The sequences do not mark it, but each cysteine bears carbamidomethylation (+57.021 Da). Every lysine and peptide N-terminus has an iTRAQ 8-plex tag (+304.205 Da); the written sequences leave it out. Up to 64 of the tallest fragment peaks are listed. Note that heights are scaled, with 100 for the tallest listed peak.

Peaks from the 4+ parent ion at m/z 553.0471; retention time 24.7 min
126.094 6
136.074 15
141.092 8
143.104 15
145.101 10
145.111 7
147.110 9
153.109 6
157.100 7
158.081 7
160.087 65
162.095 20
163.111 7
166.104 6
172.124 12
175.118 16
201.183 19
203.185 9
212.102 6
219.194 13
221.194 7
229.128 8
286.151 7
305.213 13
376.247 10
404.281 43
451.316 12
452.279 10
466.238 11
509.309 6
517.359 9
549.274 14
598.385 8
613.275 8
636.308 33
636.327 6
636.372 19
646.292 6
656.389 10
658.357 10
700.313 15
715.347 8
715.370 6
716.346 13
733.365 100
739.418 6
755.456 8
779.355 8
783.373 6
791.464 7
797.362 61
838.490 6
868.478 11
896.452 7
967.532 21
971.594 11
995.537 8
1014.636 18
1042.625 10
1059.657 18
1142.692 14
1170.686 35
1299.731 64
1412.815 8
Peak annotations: 175.118 = y1, 466.238 = y3, 613.275 = y4, 700.313 = y5, 797.362 = y6, 404.281 = b1, 517.359 = b2, 971.594 = b6, 1042.625 = b7, 1170.686 = b8, 1299.731 = b9, 1412.815 = b10, 286.151 = y2-NH3, 549.274 = y4-CH4SO, 636.308 = y5-CH4SO, 733.365 = y6-CH4SO, 779.355 = y6-H2O, 716.346 = y12-H2O^2, 1014.636 = a7, 1142.692 = a8, 136.074 = Y immonium, 305.213 = whole tag
Top candidate: VLSRPNAQELPSM[Oxidation]YQR
Est. probability: 0.99
Mods: oxidation on M13 | Bond coverage: 11 of 15 | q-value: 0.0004 | Protein: Prohibitin-2 (Phb2, O35129) | Position in protein: 108-123

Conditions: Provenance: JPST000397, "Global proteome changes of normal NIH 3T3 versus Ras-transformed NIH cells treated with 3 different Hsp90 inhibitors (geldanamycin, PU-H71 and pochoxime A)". The sample comes from Mus musculus. Sample conditions: material: cultured fibroblast cells; time: 24 h treatment; medium: DMEM with 10% fetal bovine serum; mixed in run: normal NIH-3T3 and Ras-transformed NIH-3T3 cells treated with vehicle (DMSO), geldanamycin, PU-H71 or pochoxime A. Proteins were digested with trypsin. Run on TripleTOF 5600.